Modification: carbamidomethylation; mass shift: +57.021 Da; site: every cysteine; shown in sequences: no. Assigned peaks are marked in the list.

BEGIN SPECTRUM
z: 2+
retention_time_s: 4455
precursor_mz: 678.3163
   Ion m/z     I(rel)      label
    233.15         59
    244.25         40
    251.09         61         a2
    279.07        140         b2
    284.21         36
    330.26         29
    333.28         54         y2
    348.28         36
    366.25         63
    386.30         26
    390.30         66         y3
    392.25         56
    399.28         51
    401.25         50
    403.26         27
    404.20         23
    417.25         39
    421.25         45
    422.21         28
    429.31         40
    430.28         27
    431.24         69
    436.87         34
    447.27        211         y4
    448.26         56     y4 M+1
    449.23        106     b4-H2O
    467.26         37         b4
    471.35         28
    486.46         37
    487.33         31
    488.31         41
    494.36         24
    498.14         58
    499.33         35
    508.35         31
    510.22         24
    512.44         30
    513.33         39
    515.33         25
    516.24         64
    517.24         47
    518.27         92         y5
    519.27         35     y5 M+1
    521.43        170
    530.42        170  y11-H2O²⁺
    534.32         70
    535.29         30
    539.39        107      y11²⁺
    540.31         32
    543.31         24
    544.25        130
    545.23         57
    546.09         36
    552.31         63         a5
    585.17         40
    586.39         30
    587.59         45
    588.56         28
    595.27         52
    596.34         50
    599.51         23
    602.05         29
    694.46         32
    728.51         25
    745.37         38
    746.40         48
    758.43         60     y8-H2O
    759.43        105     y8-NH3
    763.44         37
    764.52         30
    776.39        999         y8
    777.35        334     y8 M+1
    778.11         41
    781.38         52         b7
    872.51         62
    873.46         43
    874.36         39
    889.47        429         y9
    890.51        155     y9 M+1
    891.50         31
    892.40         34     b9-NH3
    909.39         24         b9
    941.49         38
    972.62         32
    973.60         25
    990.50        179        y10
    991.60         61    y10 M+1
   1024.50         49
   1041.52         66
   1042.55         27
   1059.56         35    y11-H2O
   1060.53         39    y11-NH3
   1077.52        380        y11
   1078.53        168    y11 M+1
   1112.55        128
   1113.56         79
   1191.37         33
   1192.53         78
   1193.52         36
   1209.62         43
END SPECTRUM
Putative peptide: YDSTLNSGAGGWK - 99%
Mods: none
Formula: C59H86N16O21
Precursor error: +2.0 ppm
Intensity explained: 57%
Cleavages seen: 9 of 12
Source protein: Cell wall surface anchor family protein (Bd2439, Q6MKF5)

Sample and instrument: Conditions of this sample: organism: Bdellovibrio bacteriovorus; material: cells; extract: sucrose gradient top fraction (soluble cytosolic proteins); method: LTQ Orbitrap Velos, CID, 120 min stepped gradient. Enzymatic digestion was performed using trypsin. Peptide fragmentation: CID. Fragment masses are of low resolution, good to about 0.5 m/z.